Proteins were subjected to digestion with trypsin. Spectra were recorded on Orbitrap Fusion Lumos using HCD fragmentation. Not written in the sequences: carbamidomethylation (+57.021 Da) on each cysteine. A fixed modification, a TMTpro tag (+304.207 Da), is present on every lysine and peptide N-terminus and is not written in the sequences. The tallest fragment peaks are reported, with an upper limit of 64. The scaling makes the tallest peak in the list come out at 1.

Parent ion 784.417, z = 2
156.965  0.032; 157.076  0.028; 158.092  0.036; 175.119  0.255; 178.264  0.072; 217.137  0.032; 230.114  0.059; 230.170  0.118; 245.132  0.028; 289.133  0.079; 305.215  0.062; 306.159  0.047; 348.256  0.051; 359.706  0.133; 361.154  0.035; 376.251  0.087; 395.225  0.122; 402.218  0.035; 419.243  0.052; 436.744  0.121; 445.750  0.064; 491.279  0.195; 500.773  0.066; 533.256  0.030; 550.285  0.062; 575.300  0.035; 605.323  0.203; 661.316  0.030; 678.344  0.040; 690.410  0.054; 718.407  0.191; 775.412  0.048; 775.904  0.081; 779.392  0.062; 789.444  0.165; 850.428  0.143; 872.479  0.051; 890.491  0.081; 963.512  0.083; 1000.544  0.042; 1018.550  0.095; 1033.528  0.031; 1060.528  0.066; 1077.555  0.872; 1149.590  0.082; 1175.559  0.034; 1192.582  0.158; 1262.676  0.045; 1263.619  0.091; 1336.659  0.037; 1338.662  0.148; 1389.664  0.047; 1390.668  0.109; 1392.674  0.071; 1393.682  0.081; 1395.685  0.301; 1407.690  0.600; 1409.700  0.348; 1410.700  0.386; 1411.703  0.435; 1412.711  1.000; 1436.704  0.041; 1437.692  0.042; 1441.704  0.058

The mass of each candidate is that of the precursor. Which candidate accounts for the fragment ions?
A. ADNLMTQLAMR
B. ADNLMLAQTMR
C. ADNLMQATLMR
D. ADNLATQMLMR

The answer is D. Count of matched b and y ions: 11 for A, 11 for B, 13 for C and 19 for D.

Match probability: 99%
Fragment matches: [(158.092, "y1-NH3"), (175.119, "y1"), (217.137, "int ML-CO"), (230.114, "int TQ"), (245.132, "int ML"), (289.133, "y2-NH3"), (305.215, "tag ion"), (306.159, "y2"), (348.256, "a1"), (361.154, "int TQM"), (376.251, "b1"), (402.218, "y3-NH3"), (419.243, "y3"), (491.279, "b2"), (533.256, "y4-NH3"), (550.285, "y4"), (605.323, "b3"), (661.316, "y5-NH3"), (678.344, "y5"), (690.410, "a4"), (718.407, "b4"), (775.412, "parent-H2O 2+"), (775.904, "parent-NH3 2+"), (779.392, "y6"), (789.444, "b5"), (850.428, "y7"), (872.479, "b6-H2O"), (890.491, "b6"), (963.512, "y8"), (1000.544, "b7-H2O"), (1018.550, "b7"), (1060.528, "y9-NH3"), (1077.555, "y9"), (1149.590, "b8"), (1175.559, "y10-NH3"), (1192.582, "y10"), (1262.676, "b9")]